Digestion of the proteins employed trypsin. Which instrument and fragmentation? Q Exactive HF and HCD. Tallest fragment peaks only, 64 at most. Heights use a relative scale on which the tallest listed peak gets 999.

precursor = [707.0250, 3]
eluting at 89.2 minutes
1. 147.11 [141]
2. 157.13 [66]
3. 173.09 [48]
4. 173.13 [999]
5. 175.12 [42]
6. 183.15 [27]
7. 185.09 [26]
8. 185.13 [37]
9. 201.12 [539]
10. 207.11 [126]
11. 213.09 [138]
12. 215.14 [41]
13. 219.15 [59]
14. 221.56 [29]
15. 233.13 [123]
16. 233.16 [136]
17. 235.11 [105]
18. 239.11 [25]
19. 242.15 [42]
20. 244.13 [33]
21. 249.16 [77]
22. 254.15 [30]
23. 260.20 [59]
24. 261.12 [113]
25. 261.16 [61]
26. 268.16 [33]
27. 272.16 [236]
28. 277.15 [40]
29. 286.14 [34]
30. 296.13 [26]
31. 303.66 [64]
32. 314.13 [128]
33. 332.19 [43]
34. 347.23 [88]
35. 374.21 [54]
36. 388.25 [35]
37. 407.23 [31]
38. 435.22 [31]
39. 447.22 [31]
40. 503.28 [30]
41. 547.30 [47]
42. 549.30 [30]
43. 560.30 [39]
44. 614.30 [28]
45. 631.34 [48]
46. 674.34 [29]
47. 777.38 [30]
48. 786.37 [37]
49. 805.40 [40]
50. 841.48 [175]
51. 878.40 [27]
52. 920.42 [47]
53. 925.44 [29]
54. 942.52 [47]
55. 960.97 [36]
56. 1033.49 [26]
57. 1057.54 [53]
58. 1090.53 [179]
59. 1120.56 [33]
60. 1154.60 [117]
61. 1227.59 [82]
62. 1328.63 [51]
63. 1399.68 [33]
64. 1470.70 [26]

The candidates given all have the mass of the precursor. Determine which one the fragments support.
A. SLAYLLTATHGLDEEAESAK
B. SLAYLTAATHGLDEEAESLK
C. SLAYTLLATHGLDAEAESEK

B: SLAYLTAATHGLDEEAESLK. Count of matched b and y ions: 5 for A, 17 for B and 5 for C.

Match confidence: very high
Ion assignments:
mz,ion
147.11,y1
157.13,int LA-CO
173.09,int TA
173.13,a2
185.13,int LA
201.12,b2
207.11,int AY-CO
215.14,int LT
235.11,int AY
239.11,int TH
244.13,int TAA
249.16,int YL-CO
254.15,b3-H2O
260.20,y2
272.16,b3
277.15,int YL
286.14,int GLD
347.23,y3
407.23,a4
435.22,b4
547.30,y5
614.30,y11^2
631.34,b6-H2O
777.38,y15-H2O^2
786.37,y15^2
805.40,y7
920.42,y8
1033.49,y9
1090.53,y10
1227.59,y11
1328.63,y12
1399.68,y13
1470.70,y14
Looks chimeric with: LFPDTPLALDANK/2 at m/z 707.88, with b2 261.16, y3 332.19, y4 447.22, y5 560.30, y8 841.48, y9 942.52, y10 1057.54, y11 1154.60